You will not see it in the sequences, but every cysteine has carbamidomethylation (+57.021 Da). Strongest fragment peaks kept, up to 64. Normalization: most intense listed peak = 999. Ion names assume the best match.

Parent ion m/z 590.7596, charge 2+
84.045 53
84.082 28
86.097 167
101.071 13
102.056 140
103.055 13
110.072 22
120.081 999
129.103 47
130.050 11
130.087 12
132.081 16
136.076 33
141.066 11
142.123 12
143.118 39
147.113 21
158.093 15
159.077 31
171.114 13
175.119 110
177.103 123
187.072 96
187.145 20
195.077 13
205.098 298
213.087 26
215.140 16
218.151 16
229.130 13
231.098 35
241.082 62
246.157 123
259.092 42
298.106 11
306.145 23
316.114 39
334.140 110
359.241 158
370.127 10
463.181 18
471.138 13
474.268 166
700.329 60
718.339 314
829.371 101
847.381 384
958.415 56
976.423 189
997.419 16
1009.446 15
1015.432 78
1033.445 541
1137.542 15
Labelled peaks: 175.119 -> y1; 246.157 -> y2; 359.241 -> y3; 474.268 -> y4; 718.339 -> y6; 847.381 -> y7; 976.423 -> y8; 1033.445 -> y9; 205.098 -> b2; 334.140 -> b3; 463.181 -> b4; 158.093 -> y1-NH3; 229.130 -> y2-NH3; 700.329 -> y6-H2O; 829.371 -> y7-H2O; 958.415 -> y8-H2O; 1015.432 -> y9-H2O; 177.103 -> a2; 306.145 -> a3; 159.077 -> int. GE-CO; 187.072 -> int. GE; 231.098 -> int. EE-CO; 241.082 -> int. EE-H2O; 259.092 -> int. EE; 298.106 -> int. GEE-H2O; 316.114 -> int. GEE; 84.045 -> imm E-H2O; 86.097 -> imm L/I; 102.056 -> imm E; 120.081 -> imm F
Top candidate: FGEEEDDIAR
Chance of being right: 0.99
Calculated mass: 1179.5044 Da
Mass error: +0.2 ppm
Bond coverage: 8 of 9
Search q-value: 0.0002

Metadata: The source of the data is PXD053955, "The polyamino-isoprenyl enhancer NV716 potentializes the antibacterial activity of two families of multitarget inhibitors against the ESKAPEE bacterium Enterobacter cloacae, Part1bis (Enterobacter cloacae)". Sample species: Enterobacter cloacae. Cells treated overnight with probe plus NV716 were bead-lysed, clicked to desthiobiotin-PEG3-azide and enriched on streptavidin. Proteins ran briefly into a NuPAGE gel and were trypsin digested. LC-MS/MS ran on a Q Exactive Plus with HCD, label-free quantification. The sample: strain: ATCC 23355; material: cell lysate; extract: streptavidin enrichment of click-labelled proteins. enzyme=trypsin. Run on Q Exactive Plus. The peak lists were processed by MaxQuant, which moves fragments of known charge to their 1+ m/z.